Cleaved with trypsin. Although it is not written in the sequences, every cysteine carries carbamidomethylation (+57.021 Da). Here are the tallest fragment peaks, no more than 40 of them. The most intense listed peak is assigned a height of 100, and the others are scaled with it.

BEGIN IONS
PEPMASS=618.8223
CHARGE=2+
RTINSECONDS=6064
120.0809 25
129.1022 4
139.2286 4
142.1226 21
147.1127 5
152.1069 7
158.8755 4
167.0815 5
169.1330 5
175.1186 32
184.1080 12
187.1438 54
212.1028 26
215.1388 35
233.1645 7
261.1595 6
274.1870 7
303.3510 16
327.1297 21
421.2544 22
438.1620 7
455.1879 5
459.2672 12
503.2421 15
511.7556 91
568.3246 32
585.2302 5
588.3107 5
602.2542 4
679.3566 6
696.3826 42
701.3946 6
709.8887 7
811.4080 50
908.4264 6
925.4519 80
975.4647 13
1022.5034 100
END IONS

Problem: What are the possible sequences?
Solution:
1. LTPNDQFFVR [0.99]

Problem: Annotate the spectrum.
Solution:
y8	1022.50
y8^2+	511.76
y7	925.45
a2	187.14
y6	811.41
y5	696.38
b2	215.14
y1	175.12
y4	568.32
int(PN)	212.10
F immonium	120.08
y3	421.25
int(PND)	327.13
y8-17^2+	503.24
int(PN-28)	184.11
y2	274.19
y7-17	908.43
y5-17	679.36
int(PNDQ)	455.19
int(PNDQF)	602.25

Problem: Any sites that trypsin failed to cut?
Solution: None.

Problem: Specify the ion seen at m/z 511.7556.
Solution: The signal at m/z 511.7556 is annotated y8^2+: the last 8 residues (PNDQFFVR), charge 2+.

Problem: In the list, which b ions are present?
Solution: b2.

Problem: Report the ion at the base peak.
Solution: mz=1022.5034; ion=y8; description=the last 8 residues (PNDQFFVR), charge 1+